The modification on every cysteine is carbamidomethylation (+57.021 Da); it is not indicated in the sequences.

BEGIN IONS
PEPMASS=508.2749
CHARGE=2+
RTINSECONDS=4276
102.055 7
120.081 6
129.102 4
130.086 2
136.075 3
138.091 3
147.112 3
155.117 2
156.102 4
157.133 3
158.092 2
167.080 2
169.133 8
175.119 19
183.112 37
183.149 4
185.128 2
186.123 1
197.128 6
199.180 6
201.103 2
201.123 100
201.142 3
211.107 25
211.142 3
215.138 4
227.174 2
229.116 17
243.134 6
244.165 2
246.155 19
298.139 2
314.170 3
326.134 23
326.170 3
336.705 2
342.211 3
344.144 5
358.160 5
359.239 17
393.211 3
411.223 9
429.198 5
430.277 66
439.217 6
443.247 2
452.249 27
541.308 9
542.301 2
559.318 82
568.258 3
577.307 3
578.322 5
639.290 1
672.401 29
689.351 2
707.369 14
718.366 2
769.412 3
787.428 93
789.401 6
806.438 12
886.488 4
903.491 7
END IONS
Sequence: EVDLEALAR (confidence 99%)
Elemental formula: C43H74N12O16 | Error: +0.7 ppm | Measured neutral mass: 1014.535 Da | Stretches of unproven order: none
Fragment annotation: 102.055: a1, 157.133: internal AL-CO, 158.092: y1-NH3, 175.119: y1, 185.128: internal AL, 201.123: a2, 211.107: b2-H2O, 215.138: internal LE-CO, 229.116: b2, 243.134: internal LE, 246.155: y2, 314.170: internal LEA, 326.134: b3-H2O, 336.705: y6++, 342.211: y3-NH3, 344.144: b3, 358.160: internal DLE, 359.239: y3, 429.198: internal DLEA, 430.277: y4, 439.217: b4-H2O, 541.308: y5-H2O, 559.318: y5, 568.258: b5-H2O, 639.290: b6-H2O, 672.401: y6, 769.412: y7-H2O, 787.428: y7, 886.488: y8

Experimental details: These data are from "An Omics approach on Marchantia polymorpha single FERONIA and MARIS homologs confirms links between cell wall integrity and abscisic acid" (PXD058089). The sample under study is from Marchantia polymorpha. Recorded for this sample: run type: fraction series; material: thallus with rhizoids; pooled conditions: Tak-1, Tak-2, Mpfer-1, Mpmri-1; extract: strong cation exchange fractionation; fraction: SCX fraction 6. The proteins were cleaved with trypsin. MS instrument: Q Exactive Plus | fragmentation: HCD.